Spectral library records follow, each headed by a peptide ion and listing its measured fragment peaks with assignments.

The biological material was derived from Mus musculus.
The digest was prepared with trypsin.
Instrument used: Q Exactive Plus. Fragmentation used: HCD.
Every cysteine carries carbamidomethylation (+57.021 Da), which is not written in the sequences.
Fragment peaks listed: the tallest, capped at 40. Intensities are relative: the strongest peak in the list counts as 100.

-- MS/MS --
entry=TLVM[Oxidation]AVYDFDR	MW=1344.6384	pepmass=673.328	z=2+
mass/charge I assignment
101.071 12
110.071 14
120.081 38 immonium F
124.039 12
129.102 26
136.075 24 immonium Y
147.112 14
166.086 35
173.128 11
175.118 45 y1+
183.112 9
185.164 11
187.144 100 a2+
188.037 9
201.123 8
205.064 13
215.138 88 b2+
219.079 11 int. M[Oxidation]A
230.084 10
247.110 17 int. VM[Oxidation]
279.133 15
283.143 17
314.207 20 b3+
318.147 25 int. VM[Oxidation]A
428.211 13
437.213 34 y3+
520.311 20
534.262 10
552.238 16 y4+
650.360 14
715.303 61 y5+
732.390 11
814.370 46 y6+
856.487 10
885.407 81 y7+
968.444 51 y8-CH4SO+
984.551 10
1032.443 33 y8+
1067.514 29 y9-CH4SO+
1131.507 12 y9+
How sure: 0.99

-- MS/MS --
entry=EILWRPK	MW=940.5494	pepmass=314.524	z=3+
mass/charge I assignment
70.066 18 immonium P
72.081 7
84.045 13 immonium E-H2O
84.081 18 immonium K-NH3
86.097 100 immonium L/I
91.055 25
102.055 6 a1+
110.072 6
120.081 19
129.066 12
129.102 9 y1-H2O+
130.065 4
130.086 4 y1-NH3+
132.081 6
141.102 5
147.113 7 y1+
149.023 11
156.077 16
159.092 10 immonium W
170.060 9
175.119 5
197.128 33
199.181 4
215.140 4 a2+
244.165 7 y2+
251.150 4
269.161 4
272.173 6
285.163 10 y4-NH3++
288.202 4
293.677 12 y4++
326.161 6
343.185 4 int. WR
350.218 8 y5++
382.249 4
400.267 14 y3+
401.281 5
458.250 4
530.235 4
586.345 26 y4+
How sure: 0.99